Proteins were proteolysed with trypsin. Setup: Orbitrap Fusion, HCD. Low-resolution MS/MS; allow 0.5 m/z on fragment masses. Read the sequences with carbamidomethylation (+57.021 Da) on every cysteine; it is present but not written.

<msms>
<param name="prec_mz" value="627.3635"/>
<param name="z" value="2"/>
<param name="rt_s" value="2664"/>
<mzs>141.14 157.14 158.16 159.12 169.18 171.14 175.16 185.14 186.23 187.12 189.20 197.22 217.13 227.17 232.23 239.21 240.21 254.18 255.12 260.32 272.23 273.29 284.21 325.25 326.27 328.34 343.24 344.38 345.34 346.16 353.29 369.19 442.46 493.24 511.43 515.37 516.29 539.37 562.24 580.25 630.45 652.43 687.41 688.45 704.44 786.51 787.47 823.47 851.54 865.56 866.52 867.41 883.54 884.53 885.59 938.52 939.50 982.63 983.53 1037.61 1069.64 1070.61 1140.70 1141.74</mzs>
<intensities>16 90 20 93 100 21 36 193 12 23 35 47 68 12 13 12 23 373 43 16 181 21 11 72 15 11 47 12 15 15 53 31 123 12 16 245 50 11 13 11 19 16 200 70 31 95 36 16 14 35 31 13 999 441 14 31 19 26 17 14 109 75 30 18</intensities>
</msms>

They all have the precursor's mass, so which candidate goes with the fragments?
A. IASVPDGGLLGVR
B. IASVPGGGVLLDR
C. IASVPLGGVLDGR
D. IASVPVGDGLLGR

D
How many b and y ions does each candidate match? 9 for A, 11 for B, 10 for C and 15 for D.

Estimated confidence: 0.99
Annotation: y1 +R at 175.16 | y2 +G at 232.23 | y5 +GLL at 515.37 | y7 +GD at 687.41 | y8 +V at 786.51 | y9 +P at 883.54 | y9^2 at 442.46 | y10 +V at 982.63 | y11 +S at 1069.64 | y12 +A at 1140.70 | b2 +IA at 185.14 | b3 +S at 272.23 | y9-18 at 865.56 | b3-18 at 254.18 | b4-18 at 353.29 | a4 at 343.24 | a2 or y1-18 at 157.14 | y5 13C at 516.29 | y7 13C at 688.45 | y8 13C at 787.47 | y9 13C at 884.53 | y10 13C at 983.53 | y11 13C at 1070.61 | y12 13C at 1141.74